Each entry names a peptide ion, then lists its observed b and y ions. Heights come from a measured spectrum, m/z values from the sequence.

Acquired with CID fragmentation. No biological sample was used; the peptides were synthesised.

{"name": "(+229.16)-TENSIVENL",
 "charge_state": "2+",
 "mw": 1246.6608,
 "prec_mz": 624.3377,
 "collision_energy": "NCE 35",
 "mass": [246.145, 331.218, 375.187, 460.260, 474.256, 574.303, 587.340, 661.335, 674.372, 774.419, 788.415, 873.488, 1002.531, 1116.573],
 "rel": [158, 24, 183, 49, 268, 85, 110, 61, 12, 853, 12, 999, 463, 37],
 "annotation": ["y(2)", "b(1)", "y(3)", "b(2)", "y(4)", "b(3)", "y(5)", "b(4)", "y(6)", "b(5)", "y(7)", "b(6)", "b(7)", "b(8)"]}

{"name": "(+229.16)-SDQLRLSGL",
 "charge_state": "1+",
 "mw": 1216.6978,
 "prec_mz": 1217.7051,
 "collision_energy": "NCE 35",
 "mass": [432.229, 545.341, 560.288, 658.425, 673.372, 786.483, 829.473, 901.510, 942.557, 1029.589, 1086.610],
 "rel": [70, 30, 60, 40, 140, 999, 130, 60, 30, 40, 120],
 "annotation": ["b(2)", "y(5)", "b(3)", "y(6)", "b(4)", "y(7)", "b(5)", "y(8)", "b(6)", "b(7)", "b(8)"]}

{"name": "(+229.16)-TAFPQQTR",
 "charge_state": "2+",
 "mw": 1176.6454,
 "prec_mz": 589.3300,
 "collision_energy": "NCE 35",
 "mass": [175.119, 276.167, 315.172, 331.218, 402.255, 404.225, 424.225, 532.284, 549.323, 629.337, 646.376, 774.435, 776.405, 847.442, 902.493, 1003.541],
 "rel": [90, 30, 20, 230, 320, 40, 20, 420, 999, 579, 40, 260, 290, 430, 170, 210],
 "annotation": ["y(1)", "y(2)", "y(5)++", "b(1)", "b(2)", "y(3)", "y(7)++", "y(4)", "b(3)", "y(5)", "b(4)", "b(5)", "y(6)", "y(7)", "b(6)", "b(7)"]}

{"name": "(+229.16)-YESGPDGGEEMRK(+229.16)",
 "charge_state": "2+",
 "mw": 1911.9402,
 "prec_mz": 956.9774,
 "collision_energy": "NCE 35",
 "mass": [376.276, 393.234, 518.276, 522.276, 532.377, 575.790, 609.308, 624.316, 663.417, 666.330, 696.343, 760.864, 763.382, 769.343, 792.460, 878.409, 921.503, 935.431, 978.524, 992.452, 1035.545, 1121.495, 1150.572, 1247.625, 1250.537, 1304.647, 1381.578, 1391.679, 1520.721, 1537.679],
 "rel": [146, 67, 79, 112, 34, 11, 45, 22, 146, 79, 67, 45, 22, 236, 101, 999, 101, 236, 11, 22, 808, 56, 11, 45, 101, 45, 11, 90, 34, 90],
 "annotation": ["y(1)", "b(1)", "y(7)++", "b(2)", "y(2)", "y(8)++", "b(3)", "y(9)++", "y(3)", "b(4)", "y(11)++", "y(12)++", "b(5)", "b(12)++", "y(4)", "b(6)", "y(5)", "b(7)", "y(6)", "b(8)", "y(7)", "b(9)", "y(8)", "y(9)", "b(10)", "y(10)", "b(11)", "y(11)", "y(12)", "b(12)"]}

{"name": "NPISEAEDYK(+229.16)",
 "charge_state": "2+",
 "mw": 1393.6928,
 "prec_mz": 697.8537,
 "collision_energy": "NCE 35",
 "mass": [212.103, 325.187, 376.276, 412.219, 427.727, 492.248, 535.764, 539.339, 541.262, 592.306, 612.299, 640.832, 654.366, 741.341, 783.409, 854.446, 856.368, 983.488, 1019.432, 1070.520, 1183.604],
 "rel": [20, 320, 639, 90, 40, 320, 40, 569, 150, 220, 400, 559, 689, 210, 749, 699, 310, 350, 240, 999, 60],
 "annotation": ["b(2)", "b(3)", "y(1)", "b(4)", "y(5)++", "y(6)++", "y(7)++", "y(2)", "b(5)", "y(8)++", "b(6)", "y(9)++", "y(3)", "b(7)", "y(4)", "y(5)", "b(8)", "y(6)", "b(9)", "y(7)", "y(8)"]}

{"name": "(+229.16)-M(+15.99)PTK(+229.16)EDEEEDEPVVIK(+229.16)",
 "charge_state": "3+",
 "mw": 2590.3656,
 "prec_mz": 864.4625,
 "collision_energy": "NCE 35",
 "mass": [376.276, 377.206, 489.360, 588.428, 653.342, 687.497, 717.863, 782.384, 784.549, 839.898, 904.419, 913.592, 1002.480, 1028.619, 1052.014, 1108.091, 1157.661, 1415.747],
 "rel": [454, 182, 363, 726, 182, 91, 182, 272, 999, 726, 908, 636, 272, 182, 182, 726, 91, 272],
 "annotation": ["y(1)", "b(1)", "y(2)", "y(3)", "b(7)++", "y(4)", "b(8)++", "b(9)++", "y(5)", "b(10)++", "b(11)++", "y(6)", "b(13)++", "y(7)", "b(14)++", "y(15)++", "y(8)", "y(10)"]}

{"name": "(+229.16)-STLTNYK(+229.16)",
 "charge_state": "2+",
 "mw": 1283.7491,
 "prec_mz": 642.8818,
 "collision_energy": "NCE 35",
 "mass": [317.202, 376.276, 377.718, 418.250, 434.260, 531.334, 539.339, 632.382, 653.382, 746.425, 754.430, 867.514, 909.488, 968.561],
 "rel": [270, 739, 200, 470, 60, 480, 589, 260, 360, 400, 999, 420, 410, 480],
 "annotation": ["b(1)", "y(1)", "y(4)++", "b(2)", "y(5)++", "b(3)", "y(2)", "b(4)", "y(3)", "b(5)", "y(4)", "y(5)", "b(6)", "y(6)"]}

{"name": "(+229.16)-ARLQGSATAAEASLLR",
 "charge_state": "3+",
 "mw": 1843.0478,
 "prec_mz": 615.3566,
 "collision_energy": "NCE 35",
 "mass": [175.119, 201.147, 229.158, 285.700, 288.203, 301.207, 349.729, 378.240, 401.287, 415.740, 421.756, 457.308, 466.264, 488.319, 501.783, 507.798, 543.317, 559.356, 570.393, 573.809, 578.835, 637.839, 643.357, 678.875, 688.399, 694.381, 698.451, 722.391, 755.473, 759.436, 772.431, 778.933, 830.473, 835.475, 842.505, 913.542, 931.521, 1002.558, 1014.589, 1085.626, 1089.590, 1146.611, 1156.664, 1274.670, 1285.706, 1387.754],
 "rel": [46, 34, 69, 23, 57, 34, 57, 57, 57, 46, 184, 172, 46, 218, 11, 609, 528, 999, 115, 11, 562, 23, 907, 459, 528, 23, 46, 562, 57, 746, 34, 287, 517, 287, 57, 115, 276, 103, 46, 46, 46, 57, 34, 11, 11, 23],
 "annotation": ["y(1)", "y(3)++", "b(2)++", "b(3)++", "y(2)", "b(1)", "b(4)++", "b(5)++", "y(3)", "y(8)++", "b(6)++", "b(2)", "y(9)++", "y(4)", "y(10)++", "b(8)++", "b(9)++", "y(5)", "b(3)", "y(12)++", "b(10)++", "y(13)++", "b(11)++", "b(12)++", "y(6)", "y(14)++", "b(4)", "b(13)++", "b(5)", "y(7)", "y(15)++", "b(14)++", "y(8)", "b(15)++", "b(6)", "b(7)", "y(9)", "y(10)", "b(8)", "b(9)", "y(11)", "y(12)", "b(10)", "y(13)", "b(11)", "y(14)"]}

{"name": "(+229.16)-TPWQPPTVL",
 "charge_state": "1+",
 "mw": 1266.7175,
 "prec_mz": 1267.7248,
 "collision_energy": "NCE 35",
 "mass": [429.271, 526.324, 614.350, 654.382, 742.409, 839.461, 937.514, 1037.562, 1136.630],
 "rel": [10, 350, 110, 10, 999, 40, 210, 80, 330],
 "annotation": ["y(4)", "y(5)", "b(3)", "y(6)", "b(4)", "b(5)", "y(8)", "b(7)", "b(8)"]}

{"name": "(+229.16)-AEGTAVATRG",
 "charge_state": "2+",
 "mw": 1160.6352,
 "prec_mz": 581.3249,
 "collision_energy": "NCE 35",
 "mass": [232.140, 252.150, 287.669, 301.207, 333.188, 338.193, 366.704, 404.225, 430.250, 431.225, 487.271, 503.294, 543.809, 574.331, 588.319, 659.356, 675.378, 732.400, 758.425, 829.462, 861.442, 930.509],
 "rel": [40, 20, 30, 410, 60, 10, 10, 130, 679, 160, 230, 120, 879, 120, 150, 839, 120, 839, 999, 639, 490, 170],
 "annotation": ["y(2)", "y(5)++", "y(6)++", "b(1)", "y(3)", "y(7)++", "y(8)++", "y(4)", "b(2)", "y(9)++", "b(3)", "y(5)", "b(9)++", "y(6)", "b(4)", "b(5)", "y(7)", "y(8)", "b(6)", "b(7)", "y(9)", "b(8)"]}

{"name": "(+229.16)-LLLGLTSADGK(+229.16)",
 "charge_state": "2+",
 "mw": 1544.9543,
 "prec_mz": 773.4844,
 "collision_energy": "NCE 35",
 "mass": [343.254, 376.276, 433.297, 456.338, 548.324, 569.422, 619.361, 626.444, 706.393, 739.528, 807.441, 840.576, 920.525, 927.608, 977.547, 998.645, 1090.631, 1113.672, 1170.693, 1203.715],
 "rel": [260, 30, 999, 450, 120, 470, 100, 280, 220, 320, 390, 210, 140, 70, 669, 40, 390, 979, 40, 310],
 "annotation": ["b(1)", "y(1)", "y(2)", "b(2)", "y(3)", "b(3)", "y(4)", "b(4)", "y(5)", "b(5)", "y(6)", "b(6)", "y(7)", "b(7)", "y(8)", "b(8)", "y(9)", "b(9)", "b(10)", "y(10)"]}